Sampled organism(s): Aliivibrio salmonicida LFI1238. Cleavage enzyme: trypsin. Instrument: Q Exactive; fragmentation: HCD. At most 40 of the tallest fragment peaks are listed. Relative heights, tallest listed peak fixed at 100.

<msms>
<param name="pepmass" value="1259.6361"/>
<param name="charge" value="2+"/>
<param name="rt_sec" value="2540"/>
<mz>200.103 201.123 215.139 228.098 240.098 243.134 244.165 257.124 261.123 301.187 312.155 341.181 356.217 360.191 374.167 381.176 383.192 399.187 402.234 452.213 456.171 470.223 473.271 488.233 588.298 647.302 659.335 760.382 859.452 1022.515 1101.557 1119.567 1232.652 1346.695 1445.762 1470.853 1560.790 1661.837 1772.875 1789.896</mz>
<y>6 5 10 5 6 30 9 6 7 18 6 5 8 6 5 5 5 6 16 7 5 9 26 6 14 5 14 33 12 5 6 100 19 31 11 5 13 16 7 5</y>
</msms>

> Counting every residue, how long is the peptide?
24 amino acid residues.

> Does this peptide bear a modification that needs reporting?
None to report.

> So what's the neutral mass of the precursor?
2517.258 Da; that is (m/z − 1.00728) times 2.

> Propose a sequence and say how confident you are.
IELSSAQQTDVNLPYVTADATGPK 99%

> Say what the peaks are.
int AQ at 200.103, int LS at 201.123, a(2) at 215.139, b(2) at 243.134, y(2) at 244.165, int QQ at 257.124, int PY at 261.123, y(3) at 301.187, b(3) at 356.217, int PYV at 360.191, int SSAQ at 374.167, y(4) at 402.234, y(5) at 473.271, y(6) at 588.298, int PYVTAD at 647.302, y(7) at 659.335, y(8) at 760.382, y(9) at 859.452, y(10) at 1022.515, y(11)-H2O at 1101.557, y(11) at 1119.567, y(12) at 1232.652, y(13) at 1346.695, y(14) at 1445.762, y(15) at 1560.790, y(16) at 1661.837, y(17)-NH3 at 1772.875, y(17) at 1789.896

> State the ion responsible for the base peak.
The peak at m/z 1119.567 belongs to y(11), i.e. the last 11 residues (PYVTADATGPK), charge 1+.

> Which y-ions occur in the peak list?
y2, y3, y4, y5, y6, y7, y8, y9, y10, y11, y12, y13, y14, y15, y16 and y17.